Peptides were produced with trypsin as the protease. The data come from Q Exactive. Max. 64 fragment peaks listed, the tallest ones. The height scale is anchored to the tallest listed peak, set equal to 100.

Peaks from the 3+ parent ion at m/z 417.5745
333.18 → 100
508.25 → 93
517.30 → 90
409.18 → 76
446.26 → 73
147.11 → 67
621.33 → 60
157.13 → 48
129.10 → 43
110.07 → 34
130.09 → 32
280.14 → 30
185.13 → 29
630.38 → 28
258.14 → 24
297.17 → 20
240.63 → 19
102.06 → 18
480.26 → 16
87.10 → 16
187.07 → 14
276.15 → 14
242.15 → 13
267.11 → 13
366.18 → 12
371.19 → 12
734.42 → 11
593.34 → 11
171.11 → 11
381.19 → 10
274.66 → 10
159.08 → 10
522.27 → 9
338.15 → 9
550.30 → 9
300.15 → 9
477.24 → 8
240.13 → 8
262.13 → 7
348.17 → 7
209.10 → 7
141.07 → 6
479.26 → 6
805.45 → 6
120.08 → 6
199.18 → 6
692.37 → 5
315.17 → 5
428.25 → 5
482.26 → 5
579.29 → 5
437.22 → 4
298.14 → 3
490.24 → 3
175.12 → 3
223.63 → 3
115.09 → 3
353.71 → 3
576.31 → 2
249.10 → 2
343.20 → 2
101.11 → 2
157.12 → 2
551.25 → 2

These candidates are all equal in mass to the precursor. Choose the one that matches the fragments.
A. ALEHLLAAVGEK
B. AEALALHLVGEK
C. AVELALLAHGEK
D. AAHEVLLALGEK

D, namely AAHEVLLALGEK.

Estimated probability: 99%
Annotation: imm. K at 101.11, imm. E at 102.06, imm. H at 110.07, a2 at 115.09, y1-18 at 129.10, y1-17 at 130.09, y1 at 147.11, internal-LA-28 at 157.13, internal-GE-28 at 159.08, internal-LG at 171.11, internal-LA at 185.13, internal-GE at 187.07, internal-AH at 209.10, y4^2 at 223.63, internal-ALG at 242.15, internal-HE-18 at 249.10, y2-18 at 258.14, b3-18 at 262.13, internal-HE at 267.11, y2 at 276.15, b3 at 280.14, internal-LGE at 300.15, y3-18 at 315.17, y3 at 333.18, internal-AHE at 338.15, internal-HEV-18 at 348.17, internal-HEV at 366.18, internal-ALGE at 371.19, a4 at 381.19, b4 at 409.18, y4-18 at 428.25, internal-AHEV at 437.22, y4 at 446.26, internal-HEVL at 479.26, a5 at 480.26, b5-18 at 490.24, b5 at 508.25, y5 at 517.30, a6 at 593.34, b6 at 621.33, y6 at 630.38, b7 at 734.42, b8 at 805.45